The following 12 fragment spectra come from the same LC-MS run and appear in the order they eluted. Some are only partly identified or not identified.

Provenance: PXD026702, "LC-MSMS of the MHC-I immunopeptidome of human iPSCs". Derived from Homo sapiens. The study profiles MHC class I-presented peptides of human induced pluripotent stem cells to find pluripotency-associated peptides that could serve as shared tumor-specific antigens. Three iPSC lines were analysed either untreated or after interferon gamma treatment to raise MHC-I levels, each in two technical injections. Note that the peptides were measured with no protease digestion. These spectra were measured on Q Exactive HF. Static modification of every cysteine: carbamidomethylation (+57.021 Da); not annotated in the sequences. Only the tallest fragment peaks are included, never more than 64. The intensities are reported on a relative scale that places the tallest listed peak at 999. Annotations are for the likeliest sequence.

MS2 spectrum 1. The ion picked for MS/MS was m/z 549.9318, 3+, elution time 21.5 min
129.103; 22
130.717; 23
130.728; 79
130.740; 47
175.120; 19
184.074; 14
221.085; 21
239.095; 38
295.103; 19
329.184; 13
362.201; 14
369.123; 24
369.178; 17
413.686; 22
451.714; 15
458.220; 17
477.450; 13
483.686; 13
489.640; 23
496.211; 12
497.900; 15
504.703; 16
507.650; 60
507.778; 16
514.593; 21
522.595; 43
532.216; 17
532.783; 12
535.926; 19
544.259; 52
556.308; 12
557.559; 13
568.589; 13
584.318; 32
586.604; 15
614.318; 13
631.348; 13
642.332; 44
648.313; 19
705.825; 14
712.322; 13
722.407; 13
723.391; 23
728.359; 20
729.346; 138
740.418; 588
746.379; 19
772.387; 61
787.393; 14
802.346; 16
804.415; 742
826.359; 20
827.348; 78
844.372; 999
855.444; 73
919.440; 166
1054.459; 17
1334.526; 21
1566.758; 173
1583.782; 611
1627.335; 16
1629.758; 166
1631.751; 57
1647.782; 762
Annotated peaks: 175.120 (y(1)+ +R), 804.415 (y(7)+), 919.440 (y(8)+ +D), 458.220 (b(3)+ +[Acetyl]-MQR), 614.318 (b(4)+ +R), 729.346 (b(5)+ +D), 844.372 (b(6)+ +D), 740.418 (y(7)-CH4SO+), 787.393 (y(7)-NH3+), 855.444 (y(8)-CH4SO+), 451.714 (y(8)-NH3++), 712.322 (b(5)-NH3+), 826.359 (b(6)-H2O+), 827.348 (b(6)-NH3+), 413.686 (b(6)-H2O++), 544.259 (p-NH3+++), 1647.782 (p+)
Best match: [Acetyl]-MQRRDDPAARM[Oxidation]SR
Reliability: 90%

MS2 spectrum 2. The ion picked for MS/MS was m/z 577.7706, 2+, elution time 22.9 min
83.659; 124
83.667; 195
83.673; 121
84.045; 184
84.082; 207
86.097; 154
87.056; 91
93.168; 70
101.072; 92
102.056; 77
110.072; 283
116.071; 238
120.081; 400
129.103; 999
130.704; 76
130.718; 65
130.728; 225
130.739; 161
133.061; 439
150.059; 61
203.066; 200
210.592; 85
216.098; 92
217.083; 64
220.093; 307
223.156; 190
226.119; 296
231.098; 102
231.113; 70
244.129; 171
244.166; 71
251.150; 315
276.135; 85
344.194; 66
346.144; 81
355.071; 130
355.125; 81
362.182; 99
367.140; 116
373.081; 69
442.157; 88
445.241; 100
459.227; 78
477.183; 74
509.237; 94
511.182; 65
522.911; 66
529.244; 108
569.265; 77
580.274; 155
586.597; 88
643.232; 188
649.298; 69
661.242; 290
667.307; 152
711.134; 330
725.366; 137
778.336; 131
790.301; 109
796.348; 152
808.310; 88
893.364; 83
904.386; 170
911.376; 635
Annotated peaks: 116.071 (y(1)+ +P), 244.166 (y(2)+ +K), 904.386 (y(8)+), 251.150 (b(2)+ +HL), 509.237 (b(4)+ +EE), 580.274 (b(5)+ +A), 667.307 (b(6)+ +S), 796.348 (b(7)+ +E), 911.376 (b(8)+ +D), 362.182 (b(3)-H2O+), 649.298 (b(6)-H2O+), 778.336 (b(7)-H2O+), 893.364 (b(8)-H2O+), 223.156 (a(2)+), 84.045 (imm E-H2O), 84.082 (imm K-NH3), 86.097 (imm L/I), 102.056 (imm E), 110.072 (imm H)
Best match: HLEEASEDKP
Reliability: 99%

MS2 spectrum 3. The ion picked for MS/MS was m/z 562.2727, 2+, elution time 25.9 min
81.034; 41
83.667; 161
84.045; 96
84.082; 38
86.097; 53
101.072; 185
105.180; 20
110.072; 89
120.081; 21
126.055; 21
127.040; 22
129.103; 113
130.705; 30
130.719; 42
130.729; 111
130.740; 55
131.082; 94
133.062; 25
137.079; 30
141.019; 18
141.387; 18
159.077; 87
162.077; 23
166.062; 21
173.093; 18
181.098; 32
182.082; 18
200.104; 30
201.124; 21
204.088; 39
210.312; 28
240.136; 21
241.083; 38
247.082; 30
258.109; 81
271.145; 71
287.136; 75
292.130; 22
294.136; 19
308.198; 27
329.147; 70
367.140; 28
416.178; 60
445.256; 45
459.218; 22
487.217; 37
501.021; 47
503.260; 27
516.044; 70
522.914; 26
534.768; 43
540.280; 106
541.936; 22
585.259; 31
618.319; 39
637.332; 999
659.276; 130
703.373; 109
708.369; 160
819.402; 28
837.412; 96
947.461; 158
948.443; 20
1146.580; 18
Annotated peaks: 540.280 (y(5)+), 637.332 (y(6)+ +P), 708.369 (y(7)+ +A), 837.412 (y(8)+ +E), 159.077 (b(2)+ +SA), 287.136 (b(3)+ +Q), 416.178 (b(4)+ +E), 487.217 (b(5)+ +A), 819.402 (y(8)-H2O+), 947.461 (y(9)-H2O+), 948.443 (y(9)-NH3+), 131.082 (a(2)+), 459.218 (a(5)+), 200.104 (int. AQ), 258.109 (int. QE), 308.198 (int. PPI), 329.147 (int. AQE), 445.256 (int. PPIH), 84.045 (imm E-H2O), 86.097 (imm L/I), 101.072 (imm Q), 110.072 (imm H)
Best match: SAQEAPPIHSS
Reliability: 95%

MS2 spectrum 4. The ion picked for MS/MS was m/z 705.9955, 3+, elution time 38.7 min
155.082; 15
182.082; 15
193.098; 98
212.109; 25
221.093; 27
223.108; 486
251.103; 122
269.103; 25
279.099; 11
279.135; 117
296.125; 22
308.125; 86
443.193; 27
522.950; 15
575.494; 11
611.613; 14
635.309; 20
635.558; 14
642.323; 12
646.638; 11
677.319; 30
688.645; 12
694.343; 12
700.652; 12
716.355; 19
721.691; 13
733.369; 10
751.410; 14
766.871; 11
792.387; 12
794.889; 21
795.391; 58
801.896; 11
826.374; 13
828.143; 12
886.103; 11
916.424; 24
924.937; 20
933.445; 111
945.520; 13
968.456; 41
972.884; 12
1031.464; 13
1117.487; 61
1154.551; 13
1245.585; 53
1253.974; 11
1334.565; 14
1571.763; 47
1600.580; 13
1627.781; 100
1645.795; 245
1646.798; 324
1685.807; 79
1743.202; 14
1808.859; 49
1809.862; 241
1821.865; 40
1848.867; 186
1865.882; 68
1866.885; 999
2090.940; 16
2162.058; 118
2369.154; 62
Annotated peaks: 182.082 (y(1)+ +Y), 296.125 (y(2)+ +N), 1117.487 (y(9)+), 1245.585 (y(10)+ +K), 794.889 (y(14)++), 1645.795 (y(15)+ +G), 1808.859 (y(16)+ +Y), 1865.882 (y(17)+ +G), 933.445 (y(17)++), 251.103 (b(2)+ +SY), 308.125 (b(3)+ +G), 279.099 (y(2)-NH3+), 1627.781 (y(15)-H2O+), 1848.867 (y(17)-NH3+), 924.937 (y(17)-NH3++), 223.108 (a(2)+), 1646.798 (y(15)+ isotope)
Best match: SYGYGGTGKKSTNSRFENY
Reliability: 90%

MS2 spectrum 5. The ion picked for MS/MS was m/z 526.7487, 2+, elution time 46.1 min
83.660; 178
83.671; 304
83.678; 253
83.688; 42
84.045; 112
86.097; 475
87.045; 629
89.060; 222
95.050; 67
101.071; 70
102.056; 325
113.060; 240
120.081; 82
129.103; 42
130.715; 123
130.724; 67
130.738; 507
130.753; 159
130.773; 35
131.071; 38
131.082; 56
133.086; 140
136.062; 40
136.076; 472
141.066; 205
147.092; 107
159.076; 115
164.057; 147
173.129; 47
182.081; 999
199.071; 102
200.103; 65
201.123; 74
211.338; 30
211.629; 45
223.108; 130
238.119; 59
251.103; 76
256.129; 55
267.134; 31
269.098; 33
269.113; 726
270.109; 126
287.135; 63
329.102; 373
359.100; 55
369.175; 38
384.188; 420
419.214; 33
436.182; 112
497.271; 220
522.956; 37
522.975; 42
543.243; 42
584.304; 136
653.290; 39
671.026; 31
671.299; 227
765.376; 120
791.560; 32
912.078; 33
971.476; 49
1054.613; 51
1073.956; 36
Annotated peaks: 182.081 (y(1)+ +Y), 269.113 (y(2)+ +S), 765.376 (y(7)+), 159.076 (b(2)+ +AS), 543.243 (b(6)+), 671.299 (b(7)+ +Q), 251.103 (y(2)-H2O+), 141.066 (b(2)-H2O+), 270.109 (b(3)-H2O+), 653.290 (b(7)-H2O+), 131.082 (a(2)+), 238.119 (int. PSA-H2O), 256.129 (int. PSA), 287.135 (int. SAQ), 384.188 (int. PSAQ), 497.271 (int. PSAQL), 584.304 (int. PSAQLS), 84.045 (imm E-H2O), 86.097 (imm L/I), 101.071 (imm Q), 102.056 (imm E), 136.076 (imm Y)
Best match: ASEPSAQLSY
Reliability: 95%

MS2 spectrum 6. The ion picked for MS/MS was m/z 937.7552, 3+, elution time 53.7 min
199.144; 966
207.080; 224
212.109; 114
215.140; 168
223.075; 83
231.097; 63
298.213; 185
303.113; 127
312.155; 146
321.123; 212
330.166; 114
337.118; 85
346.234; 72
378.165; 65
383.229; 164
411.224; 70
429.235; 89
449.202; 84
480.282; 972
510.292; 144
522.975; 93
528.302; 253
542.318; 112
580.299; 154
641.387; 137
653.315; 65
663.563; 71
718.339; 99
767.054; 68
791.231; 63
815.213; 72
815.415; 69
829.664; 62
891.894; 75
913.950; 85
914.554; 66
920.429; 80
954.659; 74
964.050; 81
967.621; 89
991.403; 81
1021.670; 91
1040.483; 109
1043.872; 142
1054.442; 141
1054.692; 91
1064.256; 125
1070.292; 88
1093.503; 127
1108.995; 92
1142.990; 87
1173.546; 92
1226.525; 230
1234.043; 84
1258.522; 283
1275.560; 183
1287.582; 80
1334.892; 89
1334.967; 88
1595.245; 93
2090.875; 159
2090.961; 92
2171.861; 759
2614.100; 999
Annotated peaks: no assignments
Best match: unidentified

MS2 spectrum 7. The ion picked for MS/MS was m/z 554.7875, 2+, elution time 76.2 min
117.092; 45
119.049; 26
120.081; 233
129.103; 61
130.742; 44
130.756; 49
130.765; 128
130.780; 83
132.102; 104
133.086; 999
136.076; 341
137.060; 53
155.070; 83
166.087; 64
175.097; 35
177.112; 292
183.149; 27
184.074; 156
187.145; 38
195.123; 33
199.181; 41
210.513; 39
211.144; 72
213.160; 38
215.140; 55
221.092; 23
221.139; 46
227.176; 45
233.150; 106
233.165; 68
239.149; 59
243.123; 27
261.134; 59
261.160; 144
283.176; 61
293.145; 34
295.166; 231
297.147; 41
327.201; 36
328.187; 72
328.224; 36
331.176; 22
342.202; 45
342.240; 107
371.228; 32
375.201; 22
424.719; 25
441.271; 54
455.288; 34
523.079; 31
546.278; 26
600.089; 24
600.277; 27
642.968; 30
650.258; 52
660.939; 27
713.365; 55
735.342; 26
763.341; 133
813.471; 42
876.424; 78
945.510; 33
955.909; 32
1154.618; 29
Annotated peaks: 132.102 (y(1)+ +L), 233.150 (y(2)+ +T), 945.510 (y(8)+), 221.092 (b(2)+ +YG), 650.258 (b(5)+ +YEH), 763.341 (b(6)+ +I), 876.424 (b(7)+ +L), 215.140 (y(2)-H2O+), 328.224 (y(3)-H2O+), 735.342 (a(6)+), 546.278 (p-NH3++), 136.076 (imm Y)
Best match: YGYEHILTL
Reliability: 95%

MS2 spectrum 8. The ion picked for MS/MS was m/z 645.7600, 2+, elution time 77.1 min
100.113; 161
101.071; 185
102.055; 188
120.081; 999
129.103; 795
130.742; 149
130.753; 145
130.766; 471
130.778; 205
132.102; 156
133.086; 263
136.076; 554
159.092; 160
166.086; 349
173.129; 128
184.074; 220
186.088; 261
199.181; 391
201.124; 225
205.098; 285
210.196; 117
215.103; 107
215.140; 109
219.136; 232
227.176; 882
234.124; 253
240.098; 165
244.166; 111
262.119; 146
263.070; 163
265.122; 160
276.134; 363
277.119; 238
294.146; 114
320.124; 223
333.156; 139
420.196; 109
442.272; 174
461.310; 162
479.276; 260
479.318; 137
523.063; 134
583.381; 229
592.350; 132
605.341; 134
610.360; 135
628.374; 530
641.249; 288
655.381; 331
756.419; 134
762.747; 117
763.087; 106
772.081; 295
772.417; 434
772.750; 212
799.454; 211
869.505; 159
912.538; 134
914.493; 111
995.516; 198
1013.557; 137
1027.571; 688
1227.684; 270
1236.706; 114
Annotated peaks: no assignments
Best match: not identified

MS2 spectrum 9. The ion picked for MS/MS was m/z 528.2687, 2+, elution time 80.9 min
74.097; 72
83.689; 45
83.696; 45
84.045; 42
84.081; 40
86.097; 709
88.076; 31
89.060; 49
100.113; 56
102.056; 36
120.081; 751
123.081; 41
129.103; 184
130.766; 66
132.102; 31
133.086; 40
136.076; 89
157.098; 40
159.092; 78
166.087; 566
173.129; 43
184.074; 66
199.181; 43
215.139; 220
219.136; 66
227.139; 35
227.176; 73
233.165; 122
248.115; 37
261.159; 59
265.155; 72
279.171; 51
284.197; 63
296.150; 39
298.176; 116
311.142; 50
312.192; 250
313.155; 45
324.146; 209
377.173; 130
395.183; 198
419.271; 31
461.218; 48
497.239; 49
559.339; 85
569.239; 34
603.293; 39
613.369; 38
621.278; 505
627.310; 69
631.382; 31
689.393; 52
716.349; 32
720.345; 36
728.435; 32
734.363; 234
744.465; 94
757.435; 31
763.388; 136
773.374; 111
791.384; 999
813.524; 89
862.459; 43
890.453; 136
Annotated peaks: 166.087 (y(1)+ +F), 265.155 (y(2)+ +V), 324.146 (b(2)+ +HW), 395.183 (b(3)+ +A), 621.278 (b(5)+ +PE), 311.142 (b(5)++), 734.363 (b(6)+ +L), 791.384 (b(7)+ +G), 890.453 (b(8)+ +V), 377.173 (b(3)-H2O+), 716.349 (b(6)-H2O+), 773.374 (b(7)-H2O+), 296.150 (a(2)+), 763.388 (a(7)+), 862.459 (a(8)+), 129.103 (int. GV-CO), 157.098 (int. GV), 84.045 (imm E-H2O), 86.097 (imm L/I), 102.056 (imm E), 120.081 (imm F), 159.092 (imm W)
Best match: HWAPELGVF
Reliability: 95%

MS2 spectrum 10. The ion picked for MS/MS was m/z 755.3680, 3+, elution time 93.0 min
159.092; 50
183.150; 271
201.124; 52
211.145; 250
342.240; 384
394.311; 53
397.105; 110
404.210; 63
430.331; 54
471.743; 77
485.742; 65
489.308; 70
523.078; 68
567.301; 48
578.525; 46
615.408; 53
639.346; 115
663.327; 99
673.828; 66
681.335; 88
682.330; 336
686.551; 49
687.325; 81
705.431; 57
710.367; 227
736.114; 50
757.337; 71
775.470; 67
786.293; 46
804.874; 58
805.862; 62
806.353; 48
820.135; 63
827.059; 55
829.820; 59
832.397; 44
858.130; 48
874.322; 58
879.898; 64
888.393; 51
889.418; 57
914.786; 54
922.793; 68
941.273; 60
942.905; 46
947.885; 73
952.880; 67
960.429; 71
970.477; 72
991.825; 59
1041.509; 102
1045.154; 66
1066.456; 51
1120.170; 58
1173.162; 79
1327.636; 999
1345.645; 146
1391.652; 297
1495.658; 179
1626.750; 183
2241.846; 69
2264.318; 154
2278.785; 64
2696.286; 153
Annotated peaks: 342.240 (y(3)+ +PIL), 489.308 (y(4)+ +F), 404.210 (b(8)++), 970.477 (b(9)+ +Y), 485.742 (b(9)++), 1041.509 (b(10)+ +A), 757.337 (b(15)-H2O++), 1626.750 (b(16)-H2O+), 879.898 (b(17)-NH3++)
Best match: SGPRTPNPYASDNSSLMFPIL
Reliability: 90%

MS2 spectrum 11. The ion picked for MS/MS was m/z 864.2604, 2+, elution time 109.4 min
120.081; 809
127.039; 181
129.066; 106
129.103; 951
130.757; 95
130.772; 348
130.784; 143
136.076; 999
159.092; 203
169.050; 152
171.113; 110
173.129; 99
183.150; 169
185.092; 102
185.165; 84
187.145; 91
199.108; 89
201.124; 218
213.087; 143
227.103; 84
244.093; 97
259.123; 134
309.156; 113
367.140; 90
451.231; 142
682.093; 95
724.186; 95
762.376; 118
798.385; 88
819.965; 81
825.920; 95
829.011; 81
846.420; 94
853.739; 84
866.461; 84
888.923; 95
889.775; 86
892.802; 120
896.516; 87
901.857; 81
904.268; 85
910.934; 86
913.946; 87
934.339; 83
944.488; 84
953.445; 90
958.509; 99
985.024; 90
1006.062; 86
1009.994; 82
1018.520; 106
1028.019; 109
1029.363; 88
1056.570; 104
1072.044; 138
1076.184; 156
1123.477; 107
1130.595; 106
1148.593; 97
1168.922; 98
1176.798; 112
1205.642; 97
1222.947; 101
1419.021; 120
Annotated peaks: no assignments
Best match: not identified

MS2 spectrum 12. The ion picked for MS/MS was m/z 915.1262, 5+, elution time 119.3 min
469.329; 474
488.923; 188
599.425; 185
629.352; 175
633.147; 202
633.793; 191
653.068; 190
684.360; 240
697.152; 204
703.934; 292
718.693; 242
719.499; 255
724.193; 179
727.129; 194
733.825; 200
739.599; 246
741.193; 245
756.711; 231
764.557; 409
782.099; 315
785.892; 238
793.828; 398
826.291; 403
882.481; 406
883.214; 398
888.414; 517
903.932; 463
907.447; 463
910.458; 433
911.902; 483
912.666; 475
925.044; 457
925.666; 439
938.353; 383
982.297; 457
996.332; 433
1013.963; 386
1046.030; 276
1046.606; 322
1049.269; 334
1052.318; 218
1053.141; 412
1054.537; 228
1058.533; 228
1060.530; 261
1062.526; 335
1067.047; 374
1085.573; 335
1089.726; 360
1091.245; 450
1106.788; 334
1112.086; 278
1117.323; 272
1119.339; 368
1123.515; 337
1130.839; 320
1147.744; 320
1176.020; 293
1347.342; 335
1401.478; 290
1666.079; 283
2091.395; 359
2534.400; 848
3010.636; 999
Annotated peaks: no assignments
Best match: no reliable match